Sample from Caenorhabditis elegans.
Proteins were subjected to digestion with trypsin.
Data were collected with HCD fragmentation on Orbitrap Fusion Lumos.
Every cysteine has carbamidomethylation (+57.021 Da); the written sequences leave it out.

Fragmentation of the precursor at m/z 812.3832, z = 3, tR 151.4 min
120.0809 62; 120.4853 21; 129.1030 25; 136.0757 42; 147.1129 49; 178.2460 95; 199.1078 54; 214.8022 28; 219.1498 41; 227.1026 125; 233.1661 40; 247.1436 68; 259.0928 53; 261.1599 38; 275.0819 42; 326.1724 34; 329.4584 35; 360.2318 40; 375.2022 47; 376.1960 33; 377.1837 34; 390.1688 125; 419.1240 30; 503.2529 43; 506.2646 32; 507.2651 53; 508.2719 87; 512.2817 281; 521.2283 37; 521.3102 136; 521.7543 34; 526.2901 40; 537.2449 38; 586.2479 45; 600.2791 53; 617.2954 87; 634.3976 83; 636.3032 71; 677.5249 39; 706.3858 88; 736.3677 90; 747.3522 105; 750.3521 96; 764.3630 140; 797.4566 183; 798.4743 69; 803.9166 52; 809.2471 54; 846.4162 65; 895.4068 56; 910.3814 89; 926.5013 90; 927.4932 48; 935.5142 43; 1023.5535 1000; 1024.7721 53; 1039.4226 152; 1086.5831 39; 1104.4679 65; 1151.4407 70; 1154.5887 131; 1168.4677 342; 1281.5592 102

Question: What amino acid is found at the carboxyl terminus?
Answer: Lysine, symbol K.

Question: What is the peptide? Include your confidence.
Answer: VFIM[Oxidation]ENCEELMPEYLNFIK (0.99)

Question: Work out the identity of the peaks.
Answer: y8 at 1023.5535, b9 at 1168.4677, y8 2+ at 512.2817, y6 at 797.4566, b8 at 1039.4226, PEYLNF internal at 764.3630, y4 at 521.3102, y9 at 1154.5887, PE internal at 227.1026, IM[Oxidation]E internal at 390.1688, b10 at 1281.5592, b6 at 750.3521, y7 at 926.5013, b7 at 910.3814, PEYLN internal at 617.2954, y5 at 634.3976, b5 at 636.3032, b9-NH3 at 1151.4407, b2 at 247.1436, b9-CH4SO at 1104.4679, F immonium at 120.0809, PE-CO internal at 199.1078, b4 at 507.2651, EE internal at 259.0928, y1 at 147.1129, LNF internal at 375.2022, PEYL internal at 503.2529, NC internal at 275.0819, Y immonium at 136.0757, a2 at 219.1498, b3 at 360.2318, y4 2+ at 261.1599, CEE internal at 419.1240, y1-H2O at 129.1030

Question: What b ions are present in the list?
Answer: b2, b3, b4, b5, b6, b7, b8, b9 and b10.

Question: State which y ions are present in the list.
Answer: y1, y4, y5, y6, y7, y8 and y9.